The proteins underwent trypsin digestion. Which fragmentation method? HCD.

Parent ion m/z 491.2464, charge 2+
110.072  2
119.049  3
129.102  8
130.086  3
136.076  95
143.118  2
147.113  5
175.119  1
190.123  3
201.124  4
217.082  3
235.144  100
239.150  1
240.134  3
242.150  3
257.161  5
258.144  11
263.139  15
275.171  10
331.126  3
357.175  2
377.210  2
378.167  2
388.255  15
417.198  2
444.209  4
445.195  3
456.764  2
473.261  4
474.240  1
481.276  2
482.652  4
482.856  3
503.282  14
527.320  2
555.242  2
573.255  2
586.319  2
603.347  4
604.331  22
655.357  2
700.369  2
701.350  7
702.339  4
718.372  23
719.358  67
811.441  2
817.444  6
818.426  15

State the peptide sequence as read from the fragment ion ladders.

Since the precursor at m/z 491.2464 has charge 2+, its neutral mass is 980.478 Da.

The y ions, taken from the C-terminus, build up from water plus a proton (19.018):
y1 147.113: +128.095 = K
y2 275.171: +128.058 = Q
y3 388.255: +113.084 = L/I
y4 503.282: +115.027 = possibly D
y5 604.331: +101.049 = T
y6 719.358: +115.027 = D
y7 818.426: +99.068 = V
Beyond the last y ion, up to the whole peptide (MH+): 163.06 = Y

b ladder as read from the N-terminus, with a proton (1.007) as the base:
b2 263.139: +262.132 = possibly V + Y
b3 378.167: +115.028 = D

Reading, N- to C-terminus: YVDT{115.027}LQK (unresolved stretches are given as masses). Any L could be I.

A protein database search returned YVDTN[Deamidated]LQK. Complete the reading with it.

Gap 115.027 -> N[Deamidated] (115.027)
Calculated mass 980.481 Da; observed 980.478 Da.

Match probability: 99%
Marked peaks:
- y1, 147.113
- y2, 275.171
- y3, 388.255
- y4, 503.282
- y5, 604.331
- y6, 719.358
- y7, 818.426
- b2, 263.139
- b3, 378.167
- y1-H2O, 129.102
- y1-NH3, 130.086
- y2-H2O, 257.161
- y2-NH3, 258.144
- y5-H2O, 586.319
- y6-H2O, 701.350
- a2, 235.144
- internal-DT, 217.082
- internal-LQ, 242.150
- internal-N[Deamidated]LQ, 357.175
- internal-DTN[Deamidated]L, 445.195
- imm. Y, 136.076